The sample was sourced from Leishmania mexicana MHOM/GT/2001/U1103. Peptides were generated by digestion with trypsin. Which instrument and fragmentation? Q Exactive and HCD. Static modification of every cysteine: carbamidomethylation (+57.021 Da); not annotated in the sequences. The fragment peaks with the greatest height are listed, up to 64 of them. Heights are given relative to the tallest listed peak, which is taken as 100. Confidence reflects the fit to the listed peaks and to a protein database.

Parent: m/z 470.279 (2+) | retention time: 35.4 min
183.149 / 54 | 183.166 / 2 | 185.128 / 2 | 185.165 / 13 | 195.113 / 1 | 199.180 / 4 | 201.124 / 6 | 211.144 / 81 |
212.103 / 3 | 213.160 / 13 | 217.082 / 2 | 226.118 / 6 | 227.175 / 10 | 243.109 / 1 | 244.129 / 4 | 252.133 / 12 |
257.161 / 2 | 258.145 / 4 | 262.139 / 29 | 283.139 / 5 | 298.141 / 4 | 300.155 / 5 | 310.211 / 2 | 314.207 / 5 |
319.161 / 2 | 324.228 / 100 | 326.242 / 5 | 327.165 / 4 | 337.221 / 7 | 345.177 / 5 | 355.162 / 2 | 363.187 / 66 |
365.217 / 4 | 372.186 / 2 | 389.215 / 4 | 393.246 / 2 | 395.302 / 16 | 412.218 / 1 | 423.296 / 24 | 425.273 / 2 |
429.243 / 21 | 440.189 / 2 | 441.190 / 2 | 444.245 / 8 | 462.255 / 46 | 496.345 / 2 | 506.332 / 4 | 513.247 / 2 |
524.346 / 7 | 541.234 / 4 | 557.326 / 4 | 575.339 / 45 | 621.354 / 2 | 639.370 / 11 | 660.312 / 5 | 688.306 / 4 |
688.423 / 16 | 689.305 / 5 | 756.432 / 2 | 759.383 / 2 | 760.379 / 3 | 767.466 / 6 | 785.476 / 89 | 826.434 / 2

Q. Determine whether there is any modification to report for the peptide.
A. None.

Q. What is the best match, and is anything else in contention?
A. GPPILVTDK
Match confidence: 99%

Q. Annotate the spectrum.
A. 183.149 PI-CO internal, 185.165 LV-CO internal, 195.113 PP internal, 199.180 IL-CO internal, 201.124 VT internal, 211.144 PI internal, 213.160 LV internal, 217.082 TD internal, 227.175 IL internal, 244.129 y2-H2O, 252.133 b3, 262.139 y2, 314.207 LVT internal, 324.228 PIL internal, 326.242 ILV internal, 337.221 a4, 345.177 y3-H2O, 363.187 y3, 365.217 b4, 393.246 y7^2+, 423.296 PILV internal, 444.245 y4-H2O, 462.255 y4, 524.346 PILVT internal, 557.326 y5-H2O, 575.339 y5, 639.370 PILVTD internal, 688.423 y6, 767.466 y7-H2O, 785.476 y7

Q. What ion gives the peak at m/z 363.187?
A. That peak, m/z 363.187, is y3: the last 3 residues (TDK), charge 1+.

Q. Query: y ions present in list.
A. y2, y3, y4, y5, y6 and y7.

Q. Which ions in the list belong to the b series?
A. b3 and b4.

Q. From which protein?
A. Glyceraldehyde-3-phosphate dehydrogenase-like protein (LMXM_34_4750, E9B703), residues 57 to 65.